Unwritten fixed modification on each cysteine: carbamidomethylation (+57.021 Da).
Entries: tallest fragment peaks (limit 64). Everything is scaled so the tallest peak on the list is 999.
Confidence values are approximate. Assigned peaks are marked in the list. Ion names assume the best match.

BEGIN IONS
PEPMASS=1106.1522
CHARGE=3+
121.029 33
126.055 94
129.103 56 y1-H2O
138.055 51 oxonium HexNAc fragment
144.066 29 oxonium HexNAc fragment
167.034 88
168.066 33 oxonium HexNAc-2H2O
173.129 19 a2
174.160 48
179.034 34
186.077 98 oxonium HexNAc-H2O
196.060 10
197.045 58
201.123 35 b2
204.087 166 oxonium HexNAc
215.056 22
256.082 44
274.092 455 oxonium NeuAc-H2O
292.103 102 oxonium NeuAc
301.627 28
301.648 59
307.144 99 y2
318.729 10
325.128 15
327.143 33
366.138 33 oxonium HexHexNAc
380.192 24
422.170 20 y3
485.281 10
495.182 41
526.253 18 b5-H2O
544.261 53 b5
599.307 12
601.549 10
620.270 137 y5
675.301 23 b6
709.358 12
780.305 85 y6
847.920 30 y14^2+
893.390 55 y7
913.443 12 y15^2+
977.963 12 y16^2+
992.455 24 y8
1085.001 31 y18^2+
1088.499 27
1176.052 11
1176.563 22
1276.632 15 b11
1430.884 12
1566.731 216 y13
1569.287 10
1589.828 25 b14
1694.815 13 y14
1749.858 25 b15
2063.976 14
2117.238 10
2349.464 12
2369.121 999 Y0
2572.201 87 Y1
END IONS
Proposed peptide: SLVDEMKPTFQTVLCPTDCK with O-linked sugar of composition HexNAc1Hex1NeuAc2 (+947.323 Da) (unlocalised)
Match confidence: 0.90
Precursor neutral mass: 3315.435 Da

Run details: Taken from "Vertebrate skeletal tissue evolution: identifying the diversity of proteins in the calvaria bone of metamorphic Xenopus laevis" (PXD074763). This sample is of Xenopus laevis origin. Sample conditions: material: calvaria bone (frontoparietal); time: stage NF60 (metamorphic tadpole). Proteins were cut into peptides with trypsin. Instrument used: Q Exactive HF-X. The software merged each recognised isotope cluster into one peak at charge 1.